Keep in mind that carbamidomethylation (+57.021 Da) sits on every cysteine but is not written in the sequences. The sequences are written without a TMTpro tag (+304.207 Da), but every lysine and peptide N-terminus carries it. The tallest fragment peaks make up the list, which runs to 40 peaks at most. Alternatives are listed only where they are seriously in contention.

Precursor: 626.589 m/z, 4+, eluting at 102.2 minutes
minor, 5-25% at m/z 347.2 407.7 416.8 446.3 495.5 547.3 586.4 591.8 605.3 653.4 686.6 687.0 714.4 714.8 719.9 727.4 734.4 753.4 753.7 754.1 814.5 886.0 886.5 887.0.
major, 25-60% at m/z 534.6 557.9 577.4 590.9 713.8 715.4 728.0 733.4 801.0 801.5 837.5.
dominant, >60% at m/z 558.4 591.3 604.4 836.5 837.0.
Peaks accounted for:
m/z 347.2: y3
m/z 416.8: y8²⁺
m/z 446.3: y4
m/z 547.3: y5
m/z 586.4: y6-H2O
m/z 604.4: y6
m/z 605.3: y6 13C
m/z 727.4: b10²⁺
m/z 733.4: y7
m/z 734.4: y7 13C
m/z 801.0: b11²⁺
m/z 814.5: y8-H2O
m/z 836.5: b12²⁺
m/z 886.0: b13²⁺
Proposed peptide: LALDHVEEELFAVEGTVTAR 90%
Modifications: only the fixed ones
Source protein: N-acetylglucosamine-6P-responsive transcriptional repressor NagC, ROK family (KY5_0415, A0A291Q1N2)
Protein positions: 365-384
Stretches of unproven order: L1-L10, T18-R20

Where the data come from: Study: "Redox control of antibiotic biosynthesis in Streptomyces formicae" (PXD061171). The biological material was derived from Streptomyces formicae. Recorded for this sample: material: whole-cell biomass; medium: SFM agar; time: 5 days growth. The digest was prepared with trypsin. Note that the data were acquired on Orbitrap Eclipse with CID fragmentation. Fragment masses are of low resolution, good to about 0.5 m/z.